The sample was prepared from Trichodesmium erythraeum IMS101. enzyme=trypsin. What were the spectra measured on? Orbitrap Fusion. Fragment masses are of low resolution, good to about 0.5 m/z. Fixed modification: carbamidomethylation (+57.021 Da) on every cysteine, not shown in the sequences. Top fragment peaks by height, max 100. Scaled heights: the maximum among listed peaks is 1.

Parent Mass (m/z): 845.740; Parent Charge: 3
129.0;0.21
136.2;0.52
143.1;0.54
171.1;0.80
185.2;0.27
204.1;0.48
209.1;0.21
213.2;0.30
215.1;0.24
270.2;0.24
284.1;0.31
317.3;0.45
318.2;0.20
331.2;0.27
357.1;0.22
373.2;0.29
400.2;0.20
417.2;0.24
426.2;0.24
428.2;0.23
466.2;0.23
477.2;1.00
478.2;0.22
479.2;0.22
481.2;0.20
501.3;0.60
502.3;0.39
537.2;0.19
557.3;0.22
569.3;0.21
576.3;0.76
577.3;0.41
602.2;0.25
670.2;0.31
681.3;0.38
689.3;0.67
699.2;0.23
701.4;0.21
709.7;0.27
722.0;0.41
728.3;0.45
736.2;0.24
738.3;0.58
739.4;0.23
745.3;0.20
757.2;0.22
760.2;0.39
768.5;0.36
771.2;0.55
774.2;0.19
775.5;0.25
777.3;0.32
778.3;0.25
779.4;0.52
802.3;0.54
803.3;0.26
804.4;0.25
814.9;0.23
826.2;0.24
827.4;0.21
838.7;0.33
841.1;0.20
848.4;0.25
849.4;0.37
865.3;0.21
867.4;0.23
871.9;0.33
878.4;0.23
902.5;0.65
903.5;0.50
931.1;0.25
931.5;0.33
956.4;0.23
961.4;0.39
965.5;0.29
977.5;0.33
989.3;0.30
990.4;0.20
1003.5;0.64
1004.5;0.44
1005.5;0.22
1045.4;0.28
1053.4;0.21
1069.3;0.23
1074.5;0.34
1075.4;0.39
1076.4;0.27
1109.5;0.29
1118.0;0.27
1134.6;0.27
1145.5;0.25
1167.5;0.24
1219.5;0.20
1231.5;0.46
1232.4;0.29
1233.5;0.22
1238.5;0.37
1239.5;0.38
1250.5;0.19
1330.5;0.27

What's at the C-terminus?
K (lysine).

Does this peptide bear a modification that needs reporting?
None to report.

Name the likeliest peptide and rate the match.
AVIEGVGDHACEYMTGGVIVCLGK
Reliability: very strong
Other contenders: nothing close

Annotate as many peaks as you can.
imm. Y at 136.2 | a2 at 143.1 | b2 at 171.1 | y2 at 204.1 | b3 at 284.1 | y3 at 317.3 | y4 at 477.2 | y4 isotope at 478.2 | b6 at 569.3 | y5 at 576.3 | y6 at 689.3 | b13 2+ at 701.4 | b9 at 878.4 | y9 at 902.5 | b10-H2O at 931.5 | y10 at 1003.5 | y10 isotope at 1004.5 | b11 at 1109.5 | y11 at 1134.6 | b12 at 1238.5

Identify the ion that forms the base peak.
The signal at m/z 477.2 is annotated y4: the last 4 residues (CLGK), charge 1+.

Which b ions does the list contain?
b2, b3, b6, b9, b11, b12 and b13.

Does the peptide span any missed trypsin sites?
No missed cleavages.

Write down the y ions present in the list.
y2, y3, y4, y5, y6, y9, y10 and y11.